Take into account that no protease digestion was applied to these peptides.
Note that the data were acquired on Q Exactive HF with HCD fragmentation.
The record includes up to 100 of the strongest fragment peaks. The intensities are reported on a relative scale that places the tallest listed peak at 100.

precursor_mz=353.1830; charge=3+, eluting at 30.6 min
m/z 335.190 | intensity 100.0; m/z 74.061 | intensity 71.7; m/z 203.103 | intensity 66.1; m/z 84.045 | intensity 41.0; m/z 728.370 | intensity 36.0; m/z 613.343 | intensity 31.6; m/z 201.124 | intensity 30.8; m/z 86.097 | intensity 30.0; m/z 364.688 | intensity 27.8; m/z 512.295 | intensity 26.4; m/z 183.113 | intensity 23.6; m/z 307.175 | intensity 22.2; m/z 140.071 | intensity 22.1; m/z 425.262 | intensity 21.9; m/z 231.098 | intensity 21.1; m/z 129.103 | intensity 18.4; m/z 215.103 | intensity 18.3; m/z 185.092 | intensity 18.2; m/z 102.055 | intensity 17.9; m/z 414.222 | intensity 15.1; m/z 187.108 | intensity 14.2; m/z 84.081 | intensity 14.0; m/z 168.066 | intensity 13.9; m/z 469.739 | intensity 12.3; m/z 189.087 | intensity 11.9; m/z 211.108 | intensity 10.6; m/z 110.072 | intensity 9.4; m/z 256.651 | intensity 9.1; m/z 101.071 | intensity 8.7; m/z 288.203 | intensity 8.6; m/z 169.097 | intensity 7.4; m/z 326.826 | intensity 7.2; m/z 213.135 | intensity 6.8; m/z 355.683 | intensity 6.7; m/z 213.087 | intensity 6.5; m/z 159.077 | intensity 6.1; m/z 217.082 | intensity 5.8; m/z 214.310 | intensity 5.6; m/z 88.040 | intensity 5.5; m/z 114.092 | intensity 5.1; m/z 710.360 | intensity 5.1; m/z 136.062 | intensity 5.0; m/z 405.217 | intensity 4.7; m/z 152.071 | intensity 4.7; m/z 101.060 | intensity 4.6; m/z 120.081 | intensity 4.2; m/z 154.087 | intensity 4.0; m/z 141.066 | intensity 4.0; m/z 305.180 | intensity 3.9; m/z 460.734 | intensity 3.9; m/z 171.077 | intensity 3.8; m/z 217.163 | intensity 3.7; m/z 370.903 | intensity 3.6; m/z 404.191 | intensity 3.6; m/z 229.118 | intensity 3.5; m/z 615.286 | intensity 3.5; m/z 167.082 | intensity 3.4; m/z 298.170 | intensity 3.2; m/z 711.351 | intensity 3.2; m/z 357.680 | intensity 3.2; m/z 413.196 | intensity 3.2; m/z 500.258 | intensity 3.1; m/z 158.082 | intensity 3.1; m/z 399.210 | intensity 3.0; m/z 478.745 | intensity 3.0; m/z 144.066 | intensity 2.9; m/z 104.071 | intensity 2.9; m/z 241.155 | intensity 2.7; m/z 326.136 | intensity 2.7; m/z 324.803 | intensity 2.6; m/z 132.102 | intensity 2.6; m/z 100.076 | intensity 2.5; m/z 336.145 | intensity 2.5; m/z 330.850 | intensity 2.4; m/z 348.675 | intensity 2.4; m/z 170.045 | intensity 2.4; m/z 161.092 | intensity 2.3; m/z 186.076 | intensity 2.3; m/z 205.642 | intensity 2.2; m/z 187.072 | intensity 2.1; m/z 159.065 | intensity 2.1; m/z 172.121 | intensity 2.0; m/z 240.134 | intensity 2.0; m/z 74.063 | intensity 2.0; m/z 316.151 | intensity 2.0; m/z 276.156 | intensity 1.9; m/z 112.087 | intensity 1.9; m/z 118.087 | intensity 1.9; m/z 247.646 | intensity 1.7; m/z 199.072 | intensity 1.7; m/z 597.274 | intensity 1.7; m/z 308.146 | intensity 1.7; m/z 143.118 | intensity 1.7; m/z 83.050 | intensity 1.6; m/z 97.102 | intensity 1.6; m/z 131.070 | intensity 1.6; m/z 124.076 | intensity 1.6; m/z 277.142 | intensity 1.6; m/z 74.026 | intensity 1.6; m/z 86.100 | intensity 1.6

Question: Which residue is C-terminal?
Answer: L/I, that is, leucine or isoleucine.

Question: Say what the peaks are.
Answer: 74.06 -> a1, 84.05 -> immonium E-H2O, 86.10 -> immonium L/I, 88.04 -> immonium D, 102.06 -> immonium E, 110.07 -> immonium H, 112.09 -> immonium R-NH3, 114.09 -> y1-H2O, 132.10 -> y1, 161.09 -> internal TS-CO, 171.08 -> internal TS-H2O, 187.11 -> internal VD-CO, 189.09 -> internal TS, 199.07 -> internal DT-H2O, 201.12 -> internal EV-CO, 203.10 -> a2, 211.11 -> internal EV-H2O, 213.09 -> b2-H2O, 213.14 -> y3 2+, 215.10 -> internal VD, 217.08 -> internal DT, 229.12 -> internal EV, 231.10 -> b2, 247.65 -> y4-H2O 2+, 256.65 -> y4 2+, 288.20 -> y2, 298.17 -> y5-H2O 2+, 307.18 -> y5 2+, 316.15 -> internal VDT, 355.68 -> y6-H2O 2+, 364.69 -> y6 2+, 405.22 -> y7-H2O 2+, 414.22 -> y7 2+, 425.26 -> y3, 469.74 -> y8-H2O 2+, 478.75 -> y8 2+, 512.30 -> y4, 613.34 -> y5, 710.36 -> y6-H2O, 728.37 -> y6

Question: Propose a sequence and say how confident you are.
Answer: TEVDTSHRL
How sure: confident, 99%

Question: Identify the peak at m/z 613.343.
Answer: The ion y5 accounts for m/z 613.343: the last 5 residues (TSHRL), charge 1+.

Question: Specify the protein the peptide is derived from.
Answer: Tetratricopeptide repeat protein 21B (TTC21B, Q7Z4L5), residues 609 to 617.

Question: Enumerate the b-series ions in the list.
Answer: b2.